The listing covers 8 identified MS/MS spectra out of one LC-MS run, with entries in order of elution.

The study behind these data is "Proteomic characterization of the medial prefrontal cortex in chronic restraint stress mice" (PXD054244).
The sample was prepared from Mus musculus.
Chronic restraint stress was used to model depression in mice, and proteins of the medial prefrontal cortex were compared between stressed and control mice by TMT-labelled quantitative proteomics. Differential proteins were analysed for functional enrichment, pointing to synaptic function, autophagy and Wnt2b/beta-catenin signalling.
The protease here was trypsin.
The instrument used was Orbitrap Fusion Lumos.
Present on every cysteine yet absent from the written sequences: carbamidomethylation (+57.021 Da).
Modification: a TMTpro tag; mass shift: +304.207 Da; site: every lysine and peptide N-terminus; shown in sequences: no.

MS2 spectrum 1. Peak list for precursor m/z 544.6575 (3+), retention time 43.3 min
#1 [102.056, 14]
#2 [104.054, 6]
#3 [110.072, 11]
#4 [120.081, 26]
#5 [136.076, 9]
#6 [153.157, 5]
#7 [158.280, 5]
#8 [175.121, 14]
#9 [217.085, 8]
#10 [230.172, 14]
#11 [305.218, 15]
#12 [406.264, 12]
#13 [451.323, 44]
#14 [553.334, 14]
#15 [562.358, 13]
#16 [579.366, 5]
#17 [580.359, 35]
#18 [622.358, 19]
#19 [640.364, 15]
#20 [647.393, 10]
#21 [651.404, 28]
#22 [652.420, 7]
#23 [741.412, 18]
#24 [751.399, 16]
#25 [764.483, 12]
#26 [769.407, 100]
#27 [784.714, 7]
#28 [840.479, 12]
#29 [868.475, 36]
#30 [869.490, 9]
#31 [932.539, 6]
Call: TFSEVLAEK
Confidence: firm, 99%
Alternative assignments: none in contention
Modifications: only the fixed ones; Neutral mass: 1630.951 Da; Order taken from the database: none
Assignments:
| m/z | ion |
|---|---|
| 102.056 | imm. E |
| 120.081 | imm. F |
| 217.085 | internal SE |
| 305.218 | whole tag |
| 406.264 | b1 |
| 451.323 | y1 |
| 553.334 | b2 |
| 562.358 | y2-H2O |
| 580.359 | y2 |
| 622.358 | b3-H2O |
| 640.364 | b3 |
| 651.404 | y3 |
| 741.412 | a4 |
| 751.399 | b4-H2O |
| 764.483 | y4 |
| 769.407 | b4 |
| 840.479 | a5 |
| 868.475 | b5 |

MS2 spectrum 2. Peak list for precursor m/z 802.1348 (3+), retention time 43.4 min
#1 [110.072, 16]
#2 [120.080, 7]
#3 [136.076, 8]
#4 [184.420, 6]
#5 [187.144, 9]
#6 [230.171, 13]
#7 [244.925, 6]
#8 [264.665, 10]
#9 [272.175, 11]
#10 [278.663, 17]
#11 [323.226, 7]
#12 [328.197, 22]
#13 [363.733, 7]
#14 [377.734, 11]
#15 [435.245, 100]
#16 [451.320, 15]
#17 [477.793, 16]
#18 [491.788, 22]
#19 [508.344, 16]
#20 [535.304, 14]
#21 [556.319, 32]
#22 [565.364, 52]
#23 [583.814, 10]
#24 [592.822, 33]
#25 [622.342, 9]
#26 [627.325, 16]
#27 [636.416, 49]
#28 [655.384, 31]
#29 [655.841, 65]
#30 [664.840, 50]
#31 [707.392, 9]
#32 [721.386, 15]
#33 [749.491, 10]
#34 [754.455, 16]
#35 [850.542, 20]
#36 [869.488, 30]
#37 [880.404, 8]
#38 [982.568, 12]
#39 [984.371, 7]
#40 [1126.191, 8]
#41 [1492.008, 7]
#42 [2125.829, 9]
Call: NHVVDISDSGLITIAGGK
Confidence: firm, 99%
Alternative assignments: none in contention
Modifications: only the fixed ones; Neutral mass: 2403.383 Da; Order taken from the database: N1-H2, S9-G10, I14-A15
Assignments:
| m/z | ion |
|---|---|
| 110.072 | imm. H |
| 278.663 | b2++ |
| 328.197 | b3++ |
| 377.734 | b4++ |
| 435.245 | b5++ |
| 451.320 | y1 |
| 491.788 | b6++ |
| 508.344 | y2 |
| 535.304 | b7++ |
| 556.319 | b2 |
| 565.364 | y3 |
| 583.814 | b8-H2O++ |
| 592.822 | b8++ |
| 627.325 | b9-H2O++ |
| 655.384 | b3 |
| 655.841 | b10-H2O++ |
| 664.840 | b10++ |
| 721.386 | b11++ |
| 749.491 | y5 |
| 754.455 | b4 |
| 850.542 | y6 |
| 869.488 | b5 |
| 982.568 | b6 |

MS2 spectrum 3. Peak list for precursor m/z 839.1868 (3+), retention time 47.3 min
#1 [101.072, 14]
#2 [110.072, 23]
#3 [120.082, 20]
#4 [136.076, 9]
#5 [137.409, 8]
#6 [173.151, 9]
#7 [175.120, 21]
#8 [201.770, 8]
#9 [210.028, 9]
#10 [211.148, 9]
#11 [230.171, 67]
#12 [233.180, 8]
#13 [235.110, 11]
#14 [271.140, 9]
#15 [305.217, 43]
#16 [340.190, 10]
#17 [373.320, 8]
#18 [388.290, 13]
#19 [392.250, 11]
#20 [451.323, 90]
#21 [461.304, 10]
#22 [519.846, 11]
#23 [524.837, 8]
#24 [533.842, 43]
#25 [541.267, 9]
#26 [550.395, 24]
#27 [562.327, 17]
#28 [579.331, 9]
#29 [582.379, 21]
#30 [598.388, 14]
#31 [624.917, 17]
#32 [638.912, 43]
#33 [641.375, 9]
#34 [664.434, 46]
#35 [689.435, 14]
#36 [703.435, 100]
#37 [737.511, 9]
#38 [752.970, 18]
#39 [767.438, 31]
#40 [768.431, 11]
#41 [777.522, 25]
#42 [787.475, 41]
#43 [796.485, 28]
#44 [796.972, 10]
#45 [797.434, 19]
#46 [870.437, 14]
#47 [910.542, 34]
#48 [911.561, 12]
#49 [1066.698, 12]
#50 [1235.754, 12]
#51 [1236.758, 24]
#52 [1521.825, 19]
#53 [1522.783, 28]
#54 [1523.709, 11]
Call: KLSEPLEVSFINVK
Confidence: firm, 99%
Alternative assignments: none in contention
Modifications: only the fixed ones; Neutral mass: 2514.539 Da; Order taken from the database: K1-E4, P5-L6
Assignments:
| m/z | ion |
|---|---|
| 120.082 | imm. F |
| 235.110 | internal SF |
| 305.217 | whole tag |
| 340.190 | internal EPL |
| 451.323 | y1 |
| 524.837 | b4-H2O++ |
| 533.842 | b4++ |
| 550.395 | y2 |
| 638.912 | b6++ |
| 664.434 | y3 |
| 703.435 | b7++ |
| 752.970 | b8++ |
| 777.522 | y4 |
| 787.475 | b9-H2O++ |
| 796.485 | b9++ |

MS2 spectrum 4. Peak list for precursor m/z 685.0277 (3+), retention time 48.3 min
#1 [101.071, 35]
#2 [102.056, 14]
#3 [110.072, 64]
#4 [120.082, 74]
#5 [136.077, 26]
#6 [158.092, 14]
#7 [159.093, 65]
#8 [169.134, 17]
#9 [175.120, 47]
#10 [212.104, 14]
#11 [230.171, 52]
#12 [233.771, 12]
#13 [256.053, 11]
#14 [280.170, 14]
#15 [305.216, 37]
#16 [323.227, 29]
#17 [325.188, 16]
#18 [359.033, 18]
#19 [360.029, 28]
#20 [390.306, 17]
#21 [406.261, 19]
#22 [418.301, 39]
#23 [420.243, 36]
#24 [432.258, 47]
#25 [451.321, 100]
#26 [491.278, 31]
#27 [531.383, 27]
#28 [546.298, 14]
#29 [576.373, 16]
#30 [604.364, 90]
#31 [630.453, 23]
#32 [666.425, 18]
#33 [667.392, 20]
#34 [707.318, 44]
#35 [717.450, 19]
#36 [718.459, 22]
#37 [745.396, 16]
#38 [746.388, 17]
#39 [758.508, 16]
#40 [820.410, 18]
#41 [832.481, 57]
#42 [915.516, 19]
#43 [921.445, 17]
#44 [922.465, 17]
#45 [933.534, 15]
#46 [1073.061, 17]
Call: EGILDTAQTICDVASR
Confidence: firm, 99%
Alternative assignments: none in contention
Modifications: only the fixed ones; Neutral mass: 2052.061 Da; Order taken from the database: E1-G2, A7-Q8, C11-D12, V13-S15
Assignments:
| m/z | ion |
|---|---|
| 101.071 | imm. Q |
| 102.056 | imm. E |
| 158.092 | y1-NH3 |
| 175.120 | y1 |
| 305.216 | whole tag |
| 406.261 | a1 |
| 432.258 | y4 |
| 491.278 | b2 |
| 576.373 | a3 |
| 604.364 | b3 |
| 707.318 | y6 |
| 717.450 | b4 |
| 820.410 | y7 |
| 832.481 | b5 |
| 915.516 | b6-H2O |
| 921.445 | y8 |
| 933.534 | b6 |

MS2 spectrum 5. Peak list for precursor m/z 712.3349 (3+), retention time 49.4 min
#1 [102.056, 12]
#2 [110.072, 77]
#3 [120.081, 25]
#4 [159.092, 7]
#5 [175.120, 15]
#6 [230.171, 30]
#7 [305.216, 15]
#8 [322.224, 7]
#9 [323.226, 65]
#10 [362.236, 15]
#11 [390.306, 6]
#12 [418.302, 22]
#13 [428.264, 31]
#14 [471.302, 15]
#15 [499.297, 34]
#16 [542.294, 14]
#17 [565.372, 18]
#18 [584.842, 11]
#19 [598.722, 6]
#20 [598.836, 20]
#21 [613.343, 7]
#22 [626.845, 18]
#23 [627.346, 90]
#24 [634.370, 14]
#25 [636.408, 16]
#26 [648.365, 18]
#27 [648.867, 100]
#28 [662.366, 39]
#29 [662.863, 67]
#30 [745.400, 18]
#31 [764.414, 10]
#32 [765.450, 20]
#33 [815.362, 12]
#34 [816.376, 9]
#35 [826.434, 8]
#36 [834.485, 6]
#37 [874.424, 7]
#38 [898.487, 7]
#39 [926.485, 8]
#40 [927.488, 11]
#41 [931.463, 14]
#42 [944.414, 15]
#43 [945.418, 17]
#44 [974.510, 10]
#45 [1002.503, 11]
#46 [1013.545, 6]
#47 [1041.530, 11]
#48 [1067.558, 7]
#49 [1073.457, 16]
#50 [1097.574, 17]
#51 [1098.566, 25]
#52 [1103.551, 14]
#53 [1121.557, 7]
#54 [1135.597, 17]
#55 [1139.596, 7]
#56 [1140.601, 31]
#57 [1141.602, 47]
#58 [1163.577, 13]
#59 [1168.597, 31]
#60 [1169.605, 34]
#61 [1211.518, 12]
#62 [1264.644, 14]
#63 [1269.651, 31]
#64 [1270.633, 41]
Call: LFAECHEECFWFR
Confidence: firm, 99%
Alternative assignments: none in contention
Modifications: only the fixed ones; Neutral mass: 2133.983 Da; Order taken from the database: C5-H6, E8-F12
Assignments:
| m/z | ion |
|---|---|
| 102.056 | imm. E |
| 110.072 | imm. H |
| 120.081 | imm. F |
| 159.092 | imm. W |
| 175.120 | y1 |
| 305.216 | whole tag |
| 390.306 | a1 |
| 418.302 | b1 |
| 565.372 | b2 |
| 636.408 | b3 |
| 765.450 | b4 |
| 944.414 | y6 |
| 945.418 | y6 M+1 |
| 1073.457 | y7 |

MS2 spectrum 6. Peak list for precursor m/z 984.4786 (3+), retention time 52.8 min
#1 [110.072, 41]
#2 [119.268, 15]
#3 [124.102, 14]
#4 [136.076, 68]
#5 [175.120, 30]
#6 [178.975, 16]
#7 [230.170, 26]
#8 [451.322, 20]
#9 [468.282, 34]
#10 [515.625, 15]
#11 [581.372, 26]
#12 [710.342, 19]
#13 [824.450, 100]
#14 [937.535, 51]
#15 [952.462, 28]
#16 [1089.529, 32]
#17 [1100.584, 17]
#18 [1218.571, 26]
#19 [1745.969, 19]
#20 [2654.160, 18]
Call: YIQDIYSCGETVEHLEESTAFR
Confidence: good, 90%
Alternative assignments: none in contention
Modifications: only the fixed ones; Neutral mass: 2950.414 Da; Order taken from the database: Q3-D4, S7-V12, L15-E16, E17-F21
Assignments:
| m/z | ion |
|---|---|
| 110.072 | imm. H |
| 136.076 | imm. Y |
| 175.120 | y1 |
| 468.282 | b1 |
| 581.372 | b2 |
| 710.342 | y6 |
| 824.450 | b4 |
| 937.535 | b5 |
| 952.462 | y8 |
| 1089.529 | y9 |
| 1100.584 | b6 |
| 1218.571 | y10 |

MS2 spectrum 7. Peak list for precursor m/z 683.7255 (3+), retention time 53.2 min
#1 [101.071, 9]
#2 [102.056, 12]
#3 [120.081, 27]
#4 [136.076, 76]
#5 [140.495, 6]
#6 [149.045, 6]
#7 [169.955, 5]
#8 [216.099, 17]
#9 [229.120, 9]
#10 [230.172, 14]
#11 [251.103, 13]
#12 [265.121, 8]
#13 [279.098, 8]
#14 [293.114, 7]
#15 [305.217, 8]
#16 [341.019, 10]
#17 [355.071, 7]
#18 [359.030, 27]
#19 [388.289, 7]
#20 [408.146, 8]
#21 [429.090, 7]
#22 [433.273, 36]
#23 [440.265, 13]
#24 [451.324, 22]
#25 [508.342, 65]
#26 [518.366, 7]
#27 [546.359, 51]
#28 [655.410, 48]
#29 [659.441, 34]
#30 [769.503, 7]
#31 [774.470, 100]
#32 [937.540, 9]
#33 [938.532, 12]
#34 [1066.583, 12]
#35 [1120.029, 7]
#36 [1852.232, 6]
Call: QLIDYESQLFGK
Confidence: firm, 99%
Alternative assignments: none in contention
Modifications: only the fixed ones; Neutral mass: 2048.155 Da; Order taken from the database: S7-L9
Assignments:
| m/z | ion |
|---|---|
| 101.071 | imm. Q |
| 102.056 | imm. E |
| 120.081 | imm. F |
| 136.076 | imm. Y |
| 216.099 | internal SQ |
| 229.120 | internal ID |
| 251.103 | internal DY-CO |
| 265.121 | internal YE-CO |
| 279.098 | internal DY |
| 293.114 | internal YE |
| 305.217 | whole tag |
| 433.273 | b1 |
| 440.265 | y5-NH3++ |
| 451.324 | y1 |
| 508.342 | y2 |
| 518.366 | a2 |
| 546.359 | b2 |
| 655.410 | y3 |
| 659.441 | b3 |
| 774.470 | b4 |
| 937.540 | b5 |
| 1066.583 | b6 |

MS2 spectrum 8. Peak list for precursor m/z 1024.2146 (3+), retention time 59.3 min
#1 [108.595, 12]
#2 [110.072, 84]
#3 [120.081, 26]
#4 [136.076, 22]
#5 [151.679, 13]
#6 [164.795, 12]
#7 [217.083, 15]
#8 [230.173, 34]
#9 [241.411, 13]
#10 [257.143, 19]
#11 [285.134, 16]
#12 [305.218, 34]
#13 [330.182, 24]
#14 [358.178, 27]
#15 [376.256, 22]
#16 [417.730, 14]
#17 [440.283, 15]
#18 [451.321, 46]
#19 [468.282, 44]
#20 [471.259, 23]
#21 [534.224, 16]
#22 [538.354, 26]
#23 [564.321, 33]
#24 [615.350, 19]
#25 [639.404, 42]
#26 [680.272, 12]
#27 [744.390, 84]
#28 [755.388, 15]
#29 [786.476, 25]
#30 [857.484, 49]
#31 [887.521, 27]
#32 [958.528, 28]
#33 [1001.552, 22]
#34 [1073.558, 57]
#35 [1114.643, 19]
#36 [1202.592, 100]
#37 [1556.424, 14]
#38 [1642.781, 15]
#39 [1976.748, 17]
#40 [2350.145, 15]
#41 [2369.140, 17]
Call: YFEITDEPPYIHFLNTFTSK
Confidence: firm, 99%
Alternative assignments: none in contention
Modifications: only the fixed ones; Neutral mass: 3069.622 Da; Order taken from the database: P8-F13
Assignments:
| m/z | ion |
|---|---|
| 110.072 | imm. H |
| 120.081 | imm. F |
| 136.076 | imm. Y |
| 217.083 | internal TD |
| 257.143 | internal HF-CO |
| 285.134 | internal HF |
| 305.218 | whole tag |
| 358.178 | internal PPY |
| 440.283 | a1 |
| 451.321 | y1 |
| 468.282 | b1 |
| 538.354 | y2 |
| 615.350 | b2 |
| 639.404 | y3 |
| 744.390 | b3 |
| 755.388 | internal PPYIHF |
| 786.476 | y4 |
| 857.484 | b4 |
| 887.521 | y5 |
| 958.528 | b5 |
| 1001.552 | y6 |
| 1073.558 | b6 |
| 1114.643 | y7 |
| 1202.592 | b7 |